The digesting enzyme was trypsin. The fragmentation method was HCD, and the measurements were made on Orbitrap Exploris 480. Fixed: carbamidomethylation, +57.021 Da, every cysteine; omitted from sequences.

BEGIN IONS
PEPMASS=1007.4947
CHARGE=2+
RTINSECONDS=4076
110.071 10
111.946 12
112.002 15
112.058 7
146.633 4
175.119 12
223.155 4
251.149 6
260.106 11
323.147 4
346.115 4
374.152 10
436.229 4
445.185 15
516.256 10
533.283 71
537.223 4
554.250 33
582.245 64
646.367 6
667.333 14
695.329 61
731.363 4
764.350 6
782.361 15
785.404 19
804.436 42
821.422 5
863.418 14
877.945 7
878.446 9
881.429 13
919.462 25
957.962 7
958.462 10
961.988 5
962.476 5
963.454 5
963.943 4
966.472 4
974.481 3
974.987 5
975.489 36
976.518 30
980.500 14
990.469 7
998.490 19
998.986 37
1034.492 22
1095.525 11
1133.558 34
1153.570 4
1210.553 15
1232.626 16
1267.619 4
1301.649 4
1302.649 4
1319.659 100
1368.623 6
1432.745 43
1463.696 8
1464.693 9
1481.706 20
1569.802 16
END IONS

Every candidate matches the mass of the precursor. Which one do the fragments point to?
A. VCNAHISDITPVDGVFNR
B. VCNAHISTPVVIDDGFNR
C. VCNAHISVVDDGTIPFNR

Option C.

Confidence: confident, 99%
Assignments:
- y12, 1319.66
- y4, 533.28
- b5, 582.25
- b6, 695.33
- y13, 1432.75
- y7, 804.44
- prec-17(2+), 998.99
- y10, 1133.56
- a5, 554.25
- y8, 919.46
- y9, 1034.49
- b14, 1481.71
- prec-18(2+), 998.49
- y14(2+), 785.40
- y11, 1232.63
- y14, 1569.80
- b7, 782.36
- b4, 445.19
- b11, 1210.55
- b16(2+), 863.42
- b9, 980.50
- a6, 667.33
- b8, 881.43
- y1, 175.12
- b2, 260.11
- b10, 1095.53
- b3, 374.15
- y4-17, 516.26
- y17(2+) 13C, 958.46
- imm H, 110.07
- b14-18 13C, 1464.69
- y16(2+) 13C, 878.45
- b14-18, 1463.70
- y17(2+), 957.96
- y16(2+), 877.95
- int(HI), 251.15
- y5, 646.37
- b13, 1368.62
- b7-18, 764.35
- int(HI-28), 223.16
- y12-18 13C, 1302.65
- y3, 436.23
- int(NAH), 323.15
- y12-18, 1301.65
- int(CNA), 346.12